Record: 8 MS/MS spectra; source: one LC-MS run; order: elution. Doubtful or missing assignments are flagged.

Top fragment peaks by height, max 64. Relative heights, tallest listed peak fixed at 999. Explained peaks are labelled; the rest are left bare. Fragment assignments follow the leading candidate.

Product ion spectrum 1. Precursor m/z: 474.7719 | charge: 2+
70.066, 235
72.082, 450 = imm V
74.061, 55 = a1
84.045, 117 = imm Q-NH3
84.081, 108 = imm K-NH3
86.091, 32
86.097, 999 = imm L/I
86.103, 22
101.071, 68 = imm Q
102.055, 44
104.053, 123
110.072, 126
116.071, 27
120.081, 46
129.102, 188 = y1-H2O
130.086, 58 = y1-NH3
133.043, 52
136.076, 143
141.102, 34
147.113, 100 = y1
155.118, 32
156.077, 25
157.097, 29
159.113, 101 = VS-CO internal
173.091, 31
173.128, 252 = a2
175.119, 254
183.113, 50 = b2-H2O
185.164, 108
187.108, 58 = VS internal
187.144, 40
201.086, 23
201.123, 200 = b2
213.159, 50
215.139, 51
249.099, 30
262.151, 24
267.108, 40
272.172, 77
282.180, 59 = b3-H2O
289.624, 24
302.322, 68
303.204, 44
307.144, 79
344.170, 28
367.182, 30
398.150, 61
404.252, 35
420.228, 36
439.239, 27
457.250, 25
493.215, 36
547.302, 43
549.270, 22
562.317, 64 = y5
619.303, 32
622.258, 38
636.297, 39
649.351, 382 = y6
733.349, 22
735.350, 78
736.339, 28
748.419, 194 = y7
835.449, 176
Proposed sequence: TVVSQSISK
Certainty: leaning, 75%
Not ruled out: something unlisted (doubtful, 25%)
Observed mass: 947.529 Da
Looks chimeric with: MEHYQPSELC[Carbamidomethyl]K/3 at m/z 474.54, with y2 307.144, b3 398.150, y3 420.228, y4 549.270, y5 636.297, y6 733.349

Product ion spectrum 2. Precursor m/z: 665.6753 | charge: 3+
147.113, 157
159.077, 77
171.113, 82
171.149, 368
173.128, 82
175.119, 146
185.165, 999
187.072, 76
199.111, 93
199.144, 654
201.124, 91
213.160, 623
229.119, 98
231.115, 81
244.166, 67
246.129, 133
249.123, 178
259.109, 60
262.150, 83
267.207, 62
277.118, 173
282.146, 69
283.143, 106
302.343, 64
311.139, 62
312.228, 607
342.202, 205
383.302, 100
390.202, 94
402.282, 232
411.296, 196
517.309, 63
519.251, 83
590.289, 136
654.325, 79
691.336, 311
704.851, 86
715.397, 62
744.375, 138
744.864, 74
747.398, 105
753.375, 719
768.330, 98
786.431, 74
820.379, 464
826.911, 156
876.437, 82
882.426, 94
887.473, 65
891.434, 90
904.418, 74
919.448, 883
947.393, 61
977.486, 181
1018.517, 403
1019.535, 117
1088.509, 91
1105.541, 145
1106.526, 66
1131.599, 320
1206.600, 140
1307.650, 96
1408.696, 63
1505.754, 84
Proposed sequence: no confident match
Observed mass: 1994.004 Da
Some peaks fit a peptide that may have been co-isolated: VVLVVETAQESR/2 at m/z 665.37, with y1 175.119, b2 199.144, y2 262.150, b3 312.228, b4 411.296, y4 519.251, y5 590.289, y6 691.336, y7 820.379, y8 919.448, y9 1018.517, y10 1131.599

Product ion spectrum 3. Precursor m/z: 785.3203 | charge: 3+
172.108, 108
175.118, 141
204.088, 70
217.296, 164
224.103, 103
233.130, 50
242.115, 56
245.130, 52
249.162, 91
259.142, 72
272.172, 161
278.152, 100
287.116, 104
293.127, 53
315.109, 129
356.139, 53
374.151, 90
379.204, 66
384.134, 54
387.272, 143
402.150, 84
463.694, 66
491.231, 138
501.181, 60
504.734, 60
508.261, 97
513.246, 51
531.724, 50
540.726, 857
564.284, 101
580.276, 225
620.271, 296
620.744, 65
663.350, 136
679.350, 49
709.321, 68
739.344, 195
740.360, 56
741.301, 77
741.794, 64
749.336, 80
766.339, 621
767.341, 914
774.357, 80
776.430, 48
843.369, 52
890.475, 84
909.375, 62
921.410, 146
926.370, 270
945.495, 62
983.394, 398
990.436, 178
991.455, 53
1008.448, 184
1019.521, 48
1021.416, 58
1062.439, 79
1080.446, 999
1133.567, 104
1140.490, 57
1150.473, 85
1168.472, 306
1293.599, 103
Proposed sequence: no confident match
Observed mass: 2352.939 Da

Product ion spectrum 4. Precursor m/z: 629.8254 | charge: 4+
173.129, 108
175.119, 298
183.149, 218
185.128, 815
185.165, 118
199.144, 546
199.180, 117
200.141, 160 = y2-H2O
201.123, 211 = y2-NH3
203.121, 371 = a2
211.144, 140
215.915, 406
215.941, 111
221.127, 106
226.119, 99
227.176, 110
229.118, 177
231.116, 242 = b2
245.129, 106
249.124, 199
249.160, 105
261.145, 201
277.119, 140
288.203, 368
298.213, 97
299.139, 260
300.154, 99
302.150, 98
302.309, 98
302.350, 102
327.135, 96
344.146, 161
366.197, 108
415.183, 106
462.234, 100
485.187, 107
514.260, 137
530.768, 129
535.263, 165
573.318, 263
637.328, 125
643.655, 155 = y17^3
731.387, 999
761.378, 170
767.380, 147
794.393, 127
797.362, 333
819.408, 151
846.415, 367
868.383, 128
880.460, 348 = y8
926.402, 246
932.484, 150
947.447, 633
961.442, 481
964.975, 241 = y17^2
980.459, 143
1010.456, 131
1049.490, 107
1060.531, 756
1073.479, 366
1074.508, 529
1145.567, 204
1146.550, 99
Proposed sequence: VMFPIPQKADEDHKPYASMLAK
Certainty: tentative, 60%
Not ruled out: something unlisted (tentative, 40%)
Observed mass: 2515.272 Da
Looks chimeric with: IALDDPVSLC[Carbamidomethyl]R/2 at m/z 629.83, with y1 175.119, b2 185.128, b3 298.213, y4 535.263, y6 731.387, y7 846.415, y8 961.442, y10 1145.567

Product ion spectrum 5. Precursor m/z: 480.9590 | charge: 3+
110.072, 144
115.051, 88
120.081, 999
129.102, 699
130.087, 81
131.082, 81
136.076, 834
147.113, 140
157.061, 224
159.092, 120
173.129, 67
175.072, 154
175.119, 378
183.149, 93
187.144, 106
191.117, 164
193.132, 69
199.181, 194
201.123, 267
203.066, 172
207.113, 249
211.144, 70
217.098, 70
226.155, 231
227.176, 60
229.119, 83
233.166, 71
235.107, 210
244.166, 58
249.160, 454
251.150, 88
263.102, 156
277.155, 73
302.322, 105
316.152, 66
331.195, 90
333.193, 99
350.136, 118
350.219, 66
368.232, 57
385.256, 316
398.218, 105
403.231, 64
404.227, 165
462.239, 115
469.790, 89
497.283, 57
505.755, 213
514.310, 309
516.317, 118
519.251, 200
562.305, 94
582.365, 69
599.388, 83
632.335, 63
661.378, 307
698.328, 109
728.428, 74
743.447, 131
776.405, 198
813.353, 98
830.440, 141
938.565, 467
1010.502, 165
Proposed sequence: no reliable match
Observed mass: 1439.855 Da

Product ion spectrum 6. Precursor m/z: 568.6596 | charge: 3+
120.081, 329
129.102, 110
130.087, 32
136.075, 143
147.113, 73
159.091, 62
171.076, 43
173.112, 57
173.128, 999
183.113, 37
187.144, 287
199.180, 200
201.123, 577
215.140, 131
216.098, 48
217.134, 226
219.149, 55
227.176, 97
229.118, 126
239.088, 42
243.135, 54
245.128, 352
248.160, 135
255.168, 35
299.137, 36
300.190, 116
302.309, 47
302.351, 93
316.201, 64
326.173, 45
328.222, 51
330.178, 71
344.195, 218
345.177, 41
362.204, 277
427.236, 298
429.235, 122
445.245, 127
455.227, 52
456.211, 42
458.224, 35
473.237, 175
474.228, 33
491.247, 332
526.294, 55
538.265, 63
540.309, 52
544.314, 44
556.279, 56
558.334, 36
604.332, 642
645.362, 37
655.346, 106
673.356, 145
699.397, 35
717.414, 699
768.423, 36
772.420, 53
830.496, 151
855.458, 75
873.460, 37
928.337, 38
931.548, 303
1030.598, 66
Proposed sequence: no confident match
Observed mass: 1702.957 Da
Some peaks fit a peptide that may have been co-isolated: SLVEPFVTIIIENTK/3 at m/z 568.33, with y1 147.113, b2 201.123, y2 248.160, b3 300.190, y3 362.204, b4 429.235, y4 491.247, y5 604.332, b6 673.356, y6 717.414, b7 772.420, y7 830.496, y8 931.548

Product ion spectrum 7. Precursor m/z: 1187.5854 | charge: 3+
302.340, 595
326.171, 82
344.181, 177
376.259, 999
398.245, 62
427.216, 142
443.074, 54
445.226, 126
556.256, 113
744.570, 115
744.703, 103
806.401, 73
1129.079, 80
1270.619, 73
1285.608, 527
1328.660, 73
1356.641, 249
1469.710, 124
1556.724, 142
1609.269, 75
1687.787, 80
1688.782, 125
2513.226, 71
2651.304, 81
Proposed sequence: none found
Observed mass: 3559.734 Da

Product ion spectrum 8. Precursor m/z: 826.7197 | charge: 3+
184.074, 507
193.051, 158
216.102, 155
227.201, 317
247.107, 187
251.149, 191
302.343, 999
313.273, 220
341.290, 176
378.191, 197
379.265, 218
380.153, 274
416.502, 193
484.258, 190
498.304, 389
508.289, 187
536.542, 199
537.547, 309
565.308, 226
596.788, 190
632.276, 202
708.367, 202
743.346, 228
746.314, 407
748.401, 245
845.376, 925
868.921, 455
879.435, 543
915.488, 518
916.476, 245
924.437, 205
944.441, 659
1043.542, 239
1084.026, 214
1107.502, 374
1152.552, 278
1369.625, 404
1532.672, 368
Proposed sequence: unidentified
Observed mass: 2477.137 Da

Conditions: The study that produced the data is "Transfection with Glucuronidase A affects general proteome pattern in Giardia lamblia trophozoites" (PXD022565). Sample organism: Giardia duodenalis assemblage B. Sample conditions: strain: WBC6; material: trophozoites; genotype: wild type (untransfected); medium: modified TYI-S-33. Proteolysis: trypsin. Fragmentation was carried out by HCD, with Q Exactive HF as the instrument.